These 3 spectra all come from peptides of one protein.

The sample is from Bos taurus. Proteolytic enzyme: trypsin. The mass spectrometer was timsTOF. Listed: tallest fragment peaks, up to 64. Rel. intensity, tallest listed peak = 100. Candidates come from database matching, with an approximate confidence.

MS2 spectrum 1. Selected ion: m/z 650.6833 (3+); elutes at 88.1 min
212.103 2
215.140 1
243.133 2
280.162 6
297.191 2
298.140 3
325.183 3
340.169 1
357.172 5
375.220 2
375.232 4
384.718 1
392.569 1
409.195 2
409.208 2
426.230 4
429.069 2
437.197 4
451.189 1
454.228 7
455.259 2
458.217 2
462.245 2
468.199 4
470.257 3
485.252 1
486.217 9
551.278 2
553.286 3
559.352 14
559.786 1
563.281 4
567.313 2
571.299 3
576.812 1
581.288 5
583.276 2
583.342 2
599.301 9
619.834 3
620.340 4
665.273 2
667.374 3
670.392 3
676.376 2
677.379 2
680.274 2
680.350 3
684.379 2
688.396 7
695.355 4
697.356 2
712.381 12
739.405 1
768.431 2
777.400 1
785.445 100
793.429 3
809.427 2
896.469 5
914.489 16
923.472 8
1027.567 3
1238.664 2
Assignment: ELNEILPNLEPEALSLR
Assignment confidence: 99%
Peaks accounted for: y3 (375.232) | y5 (559.352) | y6 (688.396) | y7 (785.445) | y8 (914.489) | y9 (1027.567) | y11 (1238.664) | y11^2+ (619.834) | y12^2+ (676.376) | b2 (243.133) | b3 (357.172) | b4 (486.217) | b5 (599.301) | b6 (712.381) | b7 (809.427) | b8 (923.472) | y6-18 (670.392) | y7-17 (768.431) | y7-17^2+ (384.718) | y8-18 (896.469) | y12-18^2+ (667.374) | b4-18 (468.199) | b5-18 (581.288) | b6-17 (695.355) | a2 (215.140) | a4 (458.217) | internal PN (212.103) | internal LPN (325.183) | internal PNLE (454.228) | internal LNEI (470.257) | internal PNLEP (551.278) | y11^2+ M+1 (620.340)

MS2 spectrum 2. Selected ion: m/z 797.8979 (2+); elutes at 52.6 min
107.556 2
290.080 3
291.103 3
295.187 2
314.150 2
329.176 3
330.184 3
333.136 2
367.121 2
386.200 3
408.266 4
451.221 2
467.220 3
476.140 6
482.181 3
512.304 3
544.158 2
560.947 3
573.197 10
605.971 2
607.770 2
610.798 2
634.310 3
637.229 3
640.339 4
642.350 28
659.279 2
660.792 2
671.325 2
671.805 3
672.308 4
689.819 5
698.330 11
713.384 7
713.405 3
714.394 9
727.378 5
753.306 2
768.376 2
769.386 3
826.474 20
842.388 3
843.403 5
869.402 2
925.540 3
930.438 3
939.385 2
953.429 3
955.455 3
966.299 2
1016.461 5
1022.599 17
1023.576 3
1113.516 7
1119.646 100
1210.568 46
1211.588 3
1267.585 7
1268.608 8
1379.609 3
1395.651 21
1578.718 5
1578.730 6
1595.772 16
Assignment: GEEC[Carbamidomethyl]PPVLAPQLER
Assignment confidence: 99%
Peaks accounted for: y5 (642.350) | y6 (713.384) | y7 (826.474) | y8 (925.540) | y9 (1022.599) | y10 (1119.646) | y11^2+ (640.339) | y13^2+ (769.386) | b4 (476.140) | b5 (573.197) | b9 (953.429) | internal EC[Carbamidomethyl] (290.080)
Looks chimeric with: TVQGPPSSDYIFER [z=2] - b4 (386.200) | y5 (727.378) | y8 (1016.461) | y9 (1113.516) | y10 (1210.568) | y11 (1267.585) | y12 (1395.651)

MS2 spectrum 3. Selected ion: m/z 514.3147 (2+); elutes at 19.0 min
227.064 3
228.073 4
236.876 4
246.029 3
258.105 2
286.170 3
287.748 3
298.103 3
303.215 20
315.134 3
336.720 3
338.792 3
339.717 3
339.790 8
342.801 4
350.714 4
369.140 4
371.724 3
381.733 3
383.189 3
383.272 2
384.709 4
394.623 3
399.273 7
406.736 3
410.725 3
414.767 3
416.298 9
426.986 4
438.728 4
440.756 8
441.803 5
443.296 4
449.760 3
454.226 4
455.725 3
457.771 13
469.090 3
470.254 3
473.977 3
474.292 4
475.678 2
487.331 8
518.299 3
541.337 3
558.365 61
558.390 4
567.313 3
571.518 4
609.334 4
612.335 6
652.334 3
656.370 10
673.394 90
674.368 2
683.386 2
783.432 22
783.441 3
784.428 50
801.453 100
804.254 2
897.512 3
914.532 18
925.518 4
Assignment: LLQDAALKR
Assignment confidence: 99%
Peaks accounted for: y2 (303.215) | y3 (416.298) | y4 (487.331) | y5 (558.365) | y6 (673.394) | y7 (801.453) | y8 (914.532) | y8^2+ (457.771) | b4 (470.254) | b6 (612.335) | y3-17 (399.273) | y5-17 (541.337) | y6-17 (656.370) | y7-18 (783.441) | y7-17 (784.428) | y8-17 (897.512) | internal DAA (258.105)

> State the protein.
NLR family pyrin domain containing 8 (NLRP8, E1BL33).

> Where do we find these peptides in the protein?
ELNEILPNLEPEALSLR (122-138), GEECPPVLAPQLER (833-846), LLQDAALKR (1003-1011).

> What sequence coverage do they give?
40 out of 1061 residues (4%).